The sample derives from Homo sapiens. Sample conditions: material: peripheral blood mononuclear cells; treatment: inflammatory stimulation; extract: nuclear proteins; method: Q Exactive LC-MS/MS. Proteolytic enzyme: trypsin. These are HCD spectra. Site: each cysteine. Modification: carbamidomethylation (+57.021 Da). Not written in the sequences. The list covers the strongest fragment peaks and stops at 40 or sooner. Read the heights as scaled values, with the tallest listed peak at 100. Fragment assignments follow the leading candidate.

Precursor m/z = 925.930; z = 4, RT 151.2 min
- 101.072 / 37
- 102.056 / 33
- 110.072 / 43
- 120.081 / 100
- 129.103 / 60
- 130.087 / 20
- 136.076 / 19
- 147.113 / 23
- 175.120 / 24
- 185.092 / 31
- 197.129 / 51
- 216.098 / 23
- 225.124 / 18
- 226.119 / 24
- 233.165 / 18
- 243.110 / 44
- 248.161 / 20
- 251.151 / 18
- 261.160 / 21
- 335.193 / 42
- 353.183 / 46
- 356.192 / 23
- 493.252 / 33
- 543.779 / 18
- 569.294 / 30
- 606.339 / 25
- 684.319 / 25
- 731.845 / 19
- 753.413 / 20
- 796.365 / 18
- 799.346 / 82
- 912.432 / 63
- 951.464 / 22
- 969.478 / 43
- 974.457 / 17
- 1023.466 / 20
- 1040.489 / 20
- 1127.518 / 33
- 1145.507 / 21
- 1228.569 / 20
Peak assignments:
mz,ion
147.113,y(1)
248.161,y(2)
335.193,y(3)
569.294,y(5)
684.319,y(6)
799.346,y(7)
912.432,y(8)
1040.489,y(9)
1127.518,y(10)
1228.569,y(11)
243.110,b(2)
356.192,b(3)
493.252,b(4)
606.339,b(5)
753.413,b(6)
969.478,b(8)
129.103,y(1)-18
130.087,y(1)-17
1023.466,y(9)-17
951.464,b(8)-18
974.457,b(17)-18(2+)
216.098,internal-SQ
226.119,internal-PQ
233.165,internal-LF-28
251.151,internal-IH
261.160,internal-LF
101.072,imm Q
102.056,imm E
110.072,imm H
120.081,imm F
Interpretation: NQIHLFSEPQFQGHSQSFEETTSQIDDSFSTK as its M+1 isotope
Estimated confidence: probable, 90%
Elemental formula: C161H235N43O58
Share of listed intensity explained: 79%
Measured neutral mass: 3699.691 Da (M+1 peak)
Order taken from the database: N1-Q2, S7-E8, P9-T21, S28-F29